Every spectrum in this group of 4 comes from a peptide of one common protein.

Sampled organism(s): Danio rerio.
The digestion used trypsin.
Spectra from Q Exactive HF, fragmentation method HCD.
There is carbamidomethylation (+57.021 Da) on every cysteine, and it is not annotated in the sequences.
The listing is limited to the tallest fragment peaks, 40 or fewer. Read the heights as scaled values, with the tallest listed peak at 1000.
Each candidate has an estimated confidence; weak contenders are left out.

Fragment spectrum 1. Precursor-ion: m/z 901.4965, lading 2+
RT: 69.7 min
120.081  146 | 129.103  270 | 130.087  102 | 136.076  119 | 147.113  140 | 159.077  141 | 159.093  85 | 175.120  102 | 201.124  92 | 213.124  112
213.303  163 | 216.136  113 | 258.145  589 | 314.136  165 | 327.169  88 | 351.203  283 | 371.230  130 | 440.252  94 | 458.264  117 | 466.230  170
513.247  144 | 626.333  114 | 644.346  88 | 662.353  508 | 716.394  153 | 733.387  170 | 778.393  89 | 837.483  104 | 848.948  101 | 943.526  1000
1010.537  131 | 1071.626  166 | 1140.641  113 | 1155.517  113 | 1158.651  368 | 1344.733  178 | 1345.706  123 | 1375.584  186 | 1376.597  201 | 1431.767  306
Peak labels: 147.113 y1 +K; 351.203 y3 +GF; 466.230 y4 +D; 662.353 y6 +PV; 733.387 y7 +A; 943.526 y9 +PL; 1071.626 y10 +K; 1158.651 y11 +S; 1344.733 y12 +W; 1431.767 y13 +S; 716.394 y13^2; 159.077 b2 +SA; 258.145 b3 +V; 371.230 b4 +I; 458.264 b5 +S; 644.346 b6 +W; 1140.641 b11; 129.103 y1-H2O; 130.087 y1-NH3; 440.252 b5-H2O; 626.333 b6-H2O; 201.124 IS internal; 216.136 SK internal; 120.081 immonium F; 159.093 immonium W
Possible peptides:
1. SAVISWSKPLAPVDGFK - firm, 99%

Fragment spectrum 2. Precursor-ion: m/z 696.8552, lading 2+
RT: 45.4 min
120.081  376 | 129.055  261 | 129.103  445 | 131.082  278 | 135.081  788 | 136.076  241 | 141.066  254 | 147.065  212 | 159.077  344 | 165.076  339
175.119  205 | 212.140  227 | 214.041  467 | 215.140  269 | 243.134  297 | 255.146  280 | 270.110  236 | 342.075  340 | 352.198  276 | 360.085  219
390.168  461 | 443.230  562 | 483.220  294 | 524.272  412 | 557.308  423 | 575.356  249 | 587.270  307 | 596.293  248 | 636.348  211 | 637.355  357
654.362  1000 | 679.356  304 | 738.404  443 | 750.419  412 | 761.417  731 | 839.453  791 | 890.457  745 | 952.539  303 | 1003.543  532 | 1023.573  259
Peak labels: 175.119 y1 +R; 575.356 y5; 761.417 y7 +GE; 890.457 y8 +E; 1003.543 y9 +L; 243.134 b2 +LE; 390.168 b3 +M(+15.99); 215.140 a2
Possible peptides:
1. LEM(+15.99)LEGEVSTLR - firm, 99%

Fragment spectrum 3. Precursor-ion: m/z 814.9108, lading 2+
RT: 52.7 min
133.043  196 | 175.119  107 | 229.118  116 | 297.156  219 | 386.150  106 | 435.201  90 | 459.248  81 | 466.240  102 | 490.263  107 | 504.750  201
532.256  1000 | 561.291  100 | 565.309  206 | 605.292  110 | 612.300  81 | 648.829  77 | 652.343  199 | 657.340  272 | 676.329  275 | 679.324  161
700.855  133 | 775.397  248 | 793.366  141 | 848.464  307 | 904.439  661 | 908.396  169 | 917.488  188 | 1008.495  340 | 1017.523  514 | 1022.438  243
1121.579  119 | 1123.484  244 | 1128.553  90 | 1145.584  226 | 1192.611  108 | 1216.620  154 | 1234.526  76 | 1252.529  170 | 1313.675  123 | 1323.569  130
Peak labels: 175.119 y1 +R; 490.263 y4 +VTD; 605.292 y5 +D; 676.329 y6 +A; 775.397 y7 +V; 904.439 y8 +E; 1017.523 y9 +I; 1145.584 y10 +Q; 1216.620 y11 +A; 1313.675 y12 +P; 657.340 y12^2; 700.855 y13^2 +S; 229.118 b2 +ID; 612.300 b6; 1128.553 y10-NH3; 648.829 y12-NH3^2; 297.156 PAQ internal
Possible peptides:
1. IDSPAQIEVADVTDR - firm, 99%

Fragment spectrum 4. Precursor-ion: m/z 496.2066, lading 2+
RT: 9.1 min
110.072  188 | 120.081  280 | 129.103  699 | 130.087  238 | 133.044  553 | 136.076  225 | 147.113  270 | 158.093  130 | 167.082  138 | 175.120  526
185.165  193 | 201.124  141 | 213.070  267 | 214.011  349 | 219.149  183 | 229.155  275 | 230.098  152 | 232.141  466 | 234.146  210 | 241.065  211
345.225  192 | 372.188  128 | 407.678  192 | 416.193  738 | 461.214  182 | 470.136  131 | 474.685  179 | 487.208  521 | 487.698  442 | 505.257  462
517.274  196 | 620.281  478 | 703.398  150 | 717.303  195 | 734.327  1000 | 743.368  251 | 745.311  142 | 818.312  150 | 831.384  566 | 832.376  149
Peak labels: 175.120 y1 +R; 232.141 y2 +G; 345.225 y3 +L; 505.257 y4 +C; 620.281 y5 +D; 734.327 y6 +N; 831.384 y7 +P; 416.193 y7^2; 158.093 y1-NH3; 717.303 y6-NH3; 407.678 y7-NH3^2; 470.136 b4-NH3; 133.044 a1; 230.098 a2; 487.208 p-H2O^2; 487.698 p-NH3^2
Possible peptides:
1. CPNDCLGR - firm, 99%

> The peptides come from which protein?
Tenascin isoform X1 (tnca, A0AB32TRK9).